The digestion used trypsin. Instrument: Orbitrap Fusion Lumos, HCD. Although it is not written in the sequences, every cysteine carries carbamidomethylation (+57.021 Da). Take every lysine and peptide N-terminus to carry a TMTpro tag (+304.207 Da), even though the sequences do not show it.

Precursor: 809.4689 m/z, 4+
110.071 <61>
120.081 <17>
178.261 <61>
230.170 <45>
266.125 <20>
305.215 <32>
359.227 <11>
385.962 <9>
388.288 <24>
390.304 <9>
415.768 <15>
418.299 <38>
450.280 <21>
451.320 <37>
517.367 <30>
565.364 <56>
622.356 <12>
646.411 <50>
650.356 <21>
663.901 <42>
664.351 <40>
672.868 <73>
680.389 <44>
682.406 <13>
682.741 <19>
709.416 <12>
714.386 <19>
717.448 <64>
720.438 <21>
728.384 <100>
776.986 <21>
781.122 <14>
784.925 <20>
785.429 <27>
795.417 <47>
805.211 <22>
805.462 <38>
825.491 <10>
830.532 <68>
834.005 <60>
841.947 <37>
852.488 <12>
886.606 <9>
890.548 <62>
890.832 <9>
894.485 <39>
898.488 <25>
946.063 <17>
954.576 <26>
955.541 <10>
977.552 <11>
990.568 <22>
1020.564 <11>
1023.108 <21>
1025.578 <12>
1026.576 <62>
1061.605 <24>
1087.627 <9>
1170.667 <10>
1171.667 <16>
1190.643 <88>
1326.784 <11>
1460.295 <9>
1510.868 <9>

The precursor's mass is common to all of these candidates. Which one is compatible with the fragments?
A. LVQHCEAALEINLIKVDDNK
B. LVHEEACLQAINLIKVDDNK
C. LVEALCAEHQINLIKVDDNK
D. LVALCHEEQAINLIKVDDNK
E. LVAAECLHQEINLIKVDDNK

LVEALCAEHQINLIKVDDNK, labeled C.

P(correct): 0.99
Labelled peaks: 451.320: y1 +K; 565.364: y2 +N; 680.389: y3 +D; 795.417: y4 +D; 894.485: y5 +V; 1326.784: y6 +K; 663.901: y6²⁺; 720.438: y7²⁺ +I; 776.986: y8²⁺ +L; 834.005: y9²⁺ +N; 890.548: y10²⁺ +I; 954.576: y11²⁺ +Q; 1023.108: y12²⁺ +H; 682.406: y12³⁺; 1087.627: y13²⁺ +E; 418.299: b1 +L; 517.367: b2 +V; 646.411: b3 +E; 717.448: b4 +A; 830.532: b5 +L; 990.568: b6 +C; 1061.605: b7 +A; 1190.643: b8 +E; 664.351: b9²⁺ +H; 728.384: b10²⁺ +Q; 784.925: b11²⁺ +I; 841.947: b12²⁺ +N; 898.488: b13²⁺ +L; 781.122: b15³⁺ +IK; 852.488: b17³⁺ +VD; 890.832: b18³⁺ +D; 825.491: y9-NH3²⁺; 946.063: y11-NH3²⁺; 390.304: a1; 805.211: precursor-NH3⁴⁺; 266.125: int(HQ); 110.071: H immonium; 305.215: tag ion; 682.741: y12³⁺ 13C; 785.429: b11²⁺ 13C; 805.462: precursor-NH3⁴⁺ 13C